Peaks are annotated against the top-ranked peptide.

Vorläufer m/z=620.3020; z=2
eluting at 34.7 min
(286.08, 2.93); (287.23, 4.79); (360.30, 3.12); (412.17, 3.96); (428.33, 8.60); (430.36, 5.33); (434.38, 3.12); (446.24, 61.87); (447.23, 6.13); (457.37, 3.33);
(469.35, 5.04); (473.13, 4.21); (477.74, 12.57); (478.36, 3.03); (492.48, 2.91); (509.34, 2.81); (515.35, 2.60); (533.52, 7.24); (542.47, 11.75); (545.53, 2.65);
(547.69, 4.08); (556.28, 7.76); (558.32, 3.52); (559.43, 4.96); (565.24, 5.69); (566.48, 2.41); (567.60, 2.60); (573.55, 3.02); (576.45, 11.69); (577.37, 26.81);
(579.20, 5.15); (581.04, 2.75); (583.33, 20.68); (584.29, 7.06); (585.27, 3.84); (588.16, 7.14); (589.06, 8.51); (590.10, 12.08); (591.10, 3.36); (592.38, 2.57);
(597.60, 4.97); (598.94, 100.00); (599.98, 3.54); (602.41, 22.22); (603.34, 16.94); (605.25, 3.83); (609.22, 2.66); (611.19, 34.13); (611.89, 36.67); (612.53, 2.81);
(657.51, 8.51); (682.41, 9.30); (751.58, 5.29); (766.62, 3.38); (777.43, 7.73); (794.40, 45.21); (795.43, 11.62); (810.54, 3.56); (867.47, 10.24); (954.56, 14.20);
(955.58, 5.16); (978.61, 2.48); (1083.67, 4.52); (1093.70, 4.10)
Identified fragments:
446.24	y4
583.33	y5
682.41	y6
810.54	y7
867.47	y8
954.56	y9
477.74	y9++
1083.67	y10
542.47	y10++
430.36	b4
558.32	b5
657.51	b6
794.40	b7
978.61	b9
428.33	y4-H2O
565.24	y5-H2O
412.17	b4-H2O
777.43	b7-NH3
611.19	prec-H2O++
447.23	y4 13C
584.29	y5 13C
795.43	b7 13C
955.58	y9 13C
Peptide matches: {"(carb)-LESGQVHPSDK": "90%"}
Mods: carbamylation on the N-terminus
Calculated monoisotopic mass: 1238.5891 Da
Precursor mass error: +0.3 ppm
Share of listed intensity explained: 46%
Bonds covered: 8 of 10
Precursor neutral mass: 1238.589 Da

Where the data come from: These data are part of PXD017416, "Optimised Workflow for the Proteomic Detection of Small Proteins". Sample source (organism): Bacillus subtilis subsp. subtilis str. 168. Conditions of this sample: strain: 168 trp+; material: cells; extract: Lys-C digest; method: LTQ Orbitrap Elite, CID. Fragment ions were generated by CID. MS2 resolution: low (0.5 m/z tolerance).